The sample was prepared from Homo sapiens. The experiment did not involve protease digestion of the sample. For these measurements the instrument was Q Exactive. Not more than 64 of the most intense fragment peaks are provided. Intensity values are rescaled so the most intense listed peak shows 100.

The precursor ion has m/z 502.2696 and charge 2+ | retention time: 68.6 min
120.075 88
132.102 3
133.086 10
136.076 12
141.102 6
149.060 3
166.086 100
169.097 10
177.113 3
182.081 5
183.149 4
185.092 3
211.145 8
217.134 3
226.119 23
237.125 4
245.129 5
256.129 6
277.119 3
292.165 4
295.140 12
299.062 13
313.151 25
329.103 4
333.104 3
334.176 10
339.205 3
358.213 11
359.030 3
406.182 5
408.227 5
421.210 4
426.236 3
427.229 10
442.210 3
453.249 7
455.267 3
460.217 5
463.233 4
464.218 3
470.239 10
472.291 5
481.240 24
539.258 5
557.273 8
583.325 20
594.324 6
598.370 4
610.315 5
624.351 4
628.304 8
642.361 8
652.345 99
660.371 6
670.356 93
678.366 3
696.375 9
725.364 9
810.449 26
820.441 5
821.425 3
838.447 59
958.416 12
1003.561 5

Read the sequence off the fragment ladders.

The precursor ion (m/z 502.2696, charge 2+) has a neutral mass of 1002.525 Da.

y series from the C-terminal end, starting value H2O + H+ (19.018):
y1 166.086: +147.068 = F
y2 237.125: +71.039 = A
y3 334.176: +97.051 = P
y4 421.210: +87.034 = S
Between the last y ion and the whole peptide (MH+): 582.32 = a gap, left open

b ladder as read from the N-terminus, with a proton (1.007) as the base:
b2 211.145: +210.138 = tentatively L/I + P, order unknown
b3 358.213: +147.068 = F
b4 455.267: +97.054 = P
b5 583.325: +128.058 = Q
b6 670.356: +87.031 = S
b8 838.447: +168.091 = tentatively A + P, order unknown
Mass difference, last b ion to MH+ minus H2O: 147.07 = F

Putting the steps together: [210.138]FPQSPAF. This is not a full sequence.

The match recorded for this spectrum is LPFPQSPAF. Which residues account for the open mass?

LP weighs 210.137, for the gap of 210.138.
Peptide mass: 1002.517 Da (calculated).

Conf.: 98%
Fragment assignments: 141.102 internal PA-CO, 166.086 y1, 169.097 internal PA, 183.149 a2, 185.092 internal SP, 211.145 b2, 217.134 internal PF-CO, 226.119 internal PQ, 237.125 y2, 245.129 internal PF, 256.129 internal SPA, 295.140 internal PQS-H2O, 313.151 internal PQS, 334.176 y3, 358.213 b3, 421.210 y4, 455.267 b4, 460.217 internal FPQS, 470.239 internal PFPQ, 481.240 internal PQSPA, 557.273 internal PFPQS, 583.325 b5, 628.304 y6-H2O, 642.361 a6, 652.345 b6-H2O, 670.356 b6, 810.449 a8, 820.441 b8-H2O, 821.425 b8-NH3, 838.447 b8